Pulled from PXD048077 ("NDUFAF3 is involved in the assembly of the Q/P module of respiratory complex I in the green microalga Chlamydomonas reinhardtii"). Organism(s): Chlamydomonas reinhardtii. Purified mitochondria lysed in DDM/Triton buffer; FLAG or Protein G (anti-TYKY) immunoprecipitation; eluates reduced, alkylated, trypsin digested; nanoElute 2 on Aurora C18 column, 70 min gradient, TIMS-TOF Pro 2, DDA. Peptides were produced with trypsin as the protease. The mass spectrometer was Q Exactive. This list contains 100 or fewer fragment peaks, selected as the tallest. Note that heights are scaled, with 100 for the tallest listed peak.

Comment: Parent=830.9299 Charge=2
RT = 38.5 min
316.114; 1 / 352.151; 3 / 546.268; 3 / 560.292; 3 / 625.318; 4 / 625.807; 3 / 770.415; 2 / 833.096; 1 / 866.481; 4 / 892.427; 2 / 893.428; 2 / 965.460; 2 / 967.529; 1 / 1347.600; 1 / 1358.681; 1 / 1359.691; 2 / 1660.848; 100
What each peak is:
546.268	y4-NH3+
560.292	y9++
866.481	b8+
892.427	y7+
893.428	y7+ M+1
967.529	b9+
1358.681	b12+
1359.691	b12+ M+1
1660.848	parent+
Call: ALLDEARPTMPYQR (confidence 90%)
Molecular formula: C72H117N21O22S | Monoisotopic mass: 1659.8403 Da | Share of listed intensity explained: 87% | Bond coverage: 5 of 13 | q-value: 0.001 | From protein: Uncharacterized protein (CHLRE_12g509750v5, A8IKI9) | Residues: 330-343 | Taxon: Chlamydomonas reinhardtii | Measured neutral mass: 1659.845 Da